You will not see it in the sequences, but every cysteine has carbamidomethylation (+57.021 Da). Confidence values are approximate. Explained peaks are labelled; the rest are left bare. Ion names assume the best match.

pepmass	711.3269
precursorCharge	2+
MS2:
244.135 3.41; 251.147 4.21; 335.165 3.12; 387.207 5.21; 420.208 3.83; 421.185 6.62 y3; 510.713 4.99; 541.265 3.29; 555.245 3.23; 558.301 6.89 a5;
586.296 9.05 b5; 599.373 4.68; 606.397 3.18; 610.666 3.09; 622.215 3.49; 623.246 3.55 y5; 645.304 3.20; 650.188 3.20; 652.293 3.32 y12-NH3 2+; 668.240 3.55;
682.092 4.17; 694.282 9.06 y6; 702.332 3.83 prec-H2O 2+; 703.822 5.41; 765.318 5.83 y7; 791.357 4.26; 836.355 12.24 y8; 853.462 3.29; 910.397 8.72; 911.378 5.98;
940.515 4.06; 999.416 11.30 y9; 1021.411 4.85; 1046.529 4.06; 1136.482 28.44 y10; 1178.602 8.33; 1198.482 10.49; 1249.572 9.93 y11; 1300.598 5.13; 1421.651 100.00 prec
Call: TALHYAAASDMDR (99%)
Formula: C59H92N18O21S | Theoretical neutral mass: 1420.6405 Da | Error: -0.9 ppm | Share of listed intensity explained: 63% | Cleavages seen: 8 of 12 | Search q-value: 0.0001 | Protein: Serine/threonine-protein phosphatase 6 regulatory ankyrin repeat subunit B (ANKRD44, Q8N8A2) | Residues: 473-485 | Precursor neutral mass: 1420.639 Da | Stretches of unproven order: T1-A2, S9-D10, M11-R13

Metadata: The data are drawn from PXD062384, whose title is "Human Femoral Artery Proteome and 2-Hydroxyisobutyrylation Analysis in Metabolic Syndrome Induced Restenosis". Species of origin: Homo sapiens. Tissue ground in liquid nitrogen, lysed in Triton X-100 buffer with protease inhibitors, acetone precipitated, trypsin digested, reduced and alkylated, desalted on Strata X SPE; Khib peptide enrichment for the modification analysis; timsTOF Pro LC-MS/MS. Proteolysis: trypsin. MS used: timsTOF Pro. Multiply charged fragments may be listed at their singly charged m/z, since the data were charge-deconvoluted.